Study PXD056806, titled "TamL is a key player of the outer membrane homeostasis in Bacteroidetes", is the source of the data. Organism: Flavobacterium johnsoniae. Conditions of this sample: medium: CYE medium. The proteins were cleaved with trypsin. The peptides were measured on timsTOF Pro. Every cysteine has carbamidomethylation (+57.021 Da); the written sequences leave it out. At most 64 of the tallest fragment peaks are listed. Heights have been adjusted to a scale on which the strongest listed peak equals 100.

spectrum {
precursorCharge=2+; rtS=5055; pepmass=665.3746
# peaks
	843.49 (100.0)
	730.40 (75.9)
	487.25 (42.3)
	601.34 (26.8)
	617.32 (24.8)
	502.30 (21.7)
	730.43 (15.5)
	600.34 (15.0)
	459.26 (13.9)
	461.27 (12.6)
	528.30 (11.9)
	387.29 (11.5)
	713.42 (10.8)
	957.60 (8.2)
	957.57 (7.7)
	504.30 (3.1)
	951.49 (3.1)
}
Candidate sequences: {"(-17.03)-QYVILIDDVIR": 0.90}
Modifications: cyclisation to pyroglutamate on the N-terminus
Elemental formula: C62H100N14O18
Monoisotopic mass: 1328.7340 Da
Mass error: +0.5 ppm
Cleavages seen: 4 of 10
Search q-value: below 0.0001
Taxon: Flavobacterium johnsoniae
Fragment matches: 502.30 y4, 617.32 y5, 730.40 y6, 843.49 y7, 487.25 b4, 713.42 b6, 601.34 y10-NH3^2+